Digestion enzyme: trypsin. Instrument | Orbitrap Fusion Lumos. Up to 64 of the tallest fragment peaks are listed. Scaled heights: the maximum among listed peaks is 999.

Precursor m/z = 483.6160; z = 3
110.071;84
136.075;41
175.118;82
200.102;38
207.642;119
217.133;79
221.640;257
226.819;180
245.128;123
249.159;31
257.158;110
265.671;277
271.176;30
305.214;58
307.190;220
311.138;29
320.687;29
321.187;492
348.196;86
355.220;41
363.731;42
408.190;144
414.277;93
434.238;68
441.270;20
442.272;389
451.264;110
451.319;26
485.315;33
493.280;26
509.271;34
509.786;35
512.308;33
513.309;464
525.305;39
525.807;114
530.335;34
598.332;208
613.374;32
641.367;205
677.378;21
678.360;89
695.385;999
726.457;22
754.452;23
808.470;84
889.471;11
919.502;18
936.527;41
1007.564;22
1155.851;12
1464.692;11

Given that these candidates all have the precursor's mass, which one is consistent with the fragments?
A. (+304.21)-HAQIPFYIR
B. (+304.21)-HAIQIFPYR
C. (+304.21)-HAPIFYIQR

Final answer: A, (+304.21)-HAQIPFYIR. Matches among the b and y ions: 15 for A, 10 for B and 7 for C.

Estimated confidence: 0.99
Marked peaks: 110.071 -> imm H, 136.075 -> imm Y, 175.118 -> y1, 200.102 -> internal-AQ, 217.133 -> internal-PF-CO, 221.640 -> b1²⁺, 245.128 -> internal-PF, 257.158 -> b2²⁺, 271.176 -> y2-NH3, 305.214 -> cleaved tag, 311.138 -> internal-FY, 321.187 -> b3²⁺, 348.196 -> y5²⁺, 408.190 -> internal-PFY, 414.277 -> a1, 434.238 -> y3-NH3, 442.272 -> b1, 451.264 -> y3, 485.315 -> a2, 513.309 -> b2, 598.332 -> y4, 613.374 -> a3, 641.367 -> b3, 678.360 -> y5-NH3, 695.385 -> y5, 726.457 -> a4, 754.452 -> b4, 808.470 -> y6, 919.502 -> y7-NH3, 936.527 -> y7, 1007.564 -> y8